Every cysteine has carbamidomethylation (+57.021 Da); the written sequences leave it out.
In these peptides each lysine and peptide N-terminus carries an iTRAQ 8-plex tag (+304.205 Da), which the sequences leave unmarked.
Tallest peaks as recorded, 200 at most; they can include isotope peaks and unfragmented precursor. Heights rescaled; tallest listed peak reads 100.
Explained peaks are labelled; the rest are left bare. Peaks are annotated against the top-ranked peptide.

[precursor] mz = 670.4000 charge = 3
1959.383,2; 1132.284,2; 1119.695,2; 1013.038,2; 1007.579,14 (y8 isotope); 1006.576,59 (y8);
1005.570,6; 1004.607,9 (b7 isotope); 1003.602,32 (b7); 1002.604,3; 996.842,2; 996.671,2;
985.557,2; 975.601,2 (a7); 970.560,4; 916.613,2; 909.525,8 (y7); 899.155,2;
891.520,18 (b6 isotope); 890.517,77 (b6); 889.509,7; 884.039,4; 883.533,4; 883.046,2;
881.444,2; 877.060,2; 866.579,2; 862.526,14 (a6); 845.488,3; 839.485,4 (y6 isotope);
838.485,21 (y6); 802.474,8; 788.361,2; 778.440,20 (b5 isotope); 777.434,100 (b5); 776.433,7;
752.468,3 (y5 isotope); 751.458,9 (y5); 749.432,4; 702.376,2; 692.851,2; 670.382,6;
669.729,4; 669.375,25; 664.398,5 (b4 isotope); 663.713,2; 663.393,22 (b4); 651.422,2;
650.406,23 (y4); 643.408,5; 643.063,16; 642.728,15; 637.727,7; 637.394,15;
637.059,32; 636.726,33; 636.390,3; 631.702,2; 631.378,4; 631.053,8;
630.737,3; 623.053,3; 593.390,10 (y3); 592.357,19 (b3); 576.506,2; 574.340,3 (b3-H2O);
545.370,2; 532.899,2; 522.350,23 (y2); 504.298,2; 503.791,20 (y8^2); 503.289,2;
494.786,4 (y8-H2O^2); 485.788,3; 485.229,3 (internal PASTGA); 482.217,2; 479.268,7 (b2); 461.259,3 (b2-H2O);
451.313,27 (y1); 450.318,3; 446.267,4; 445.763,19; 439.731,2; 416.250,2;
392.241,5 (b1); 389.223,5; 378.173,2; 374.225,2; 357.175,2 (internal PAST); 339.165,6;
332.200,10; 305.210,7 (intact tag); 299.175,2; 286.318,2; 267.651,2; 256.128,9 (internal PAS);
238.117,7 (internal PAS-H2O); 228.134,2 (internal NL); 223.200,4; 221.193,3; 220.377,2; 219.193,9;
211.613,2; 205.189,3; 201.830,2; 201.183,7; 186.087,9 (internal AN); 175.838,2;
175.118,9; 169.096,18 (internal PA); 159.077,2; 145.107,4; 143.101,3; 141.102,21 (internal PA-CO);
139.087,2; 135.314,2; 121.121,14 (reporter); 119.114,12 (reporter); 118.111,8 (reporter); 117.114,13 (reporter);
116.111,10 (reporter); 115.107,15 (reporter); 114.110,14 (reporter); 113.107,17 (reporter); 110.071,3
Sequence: SSLANLIPASTGAAK - high, 99%
Formula: C74[13C]14H153N23[15N]2O27
Theoretical neutral mass: 2008.1778 Da
Matched intensity: 65%
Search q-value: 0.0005

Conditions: Sampled organism(s): Phaeodactylum tricornutum. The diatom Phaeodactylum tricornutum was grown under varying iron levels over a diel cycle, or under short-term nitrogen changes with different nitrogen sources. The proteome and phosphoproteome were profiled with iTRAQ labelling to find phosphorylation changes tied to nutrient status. Recorded for this sample: material: cells. The protease here was trypsin. The mass spectrometer was LTQ Orbitrap Velos.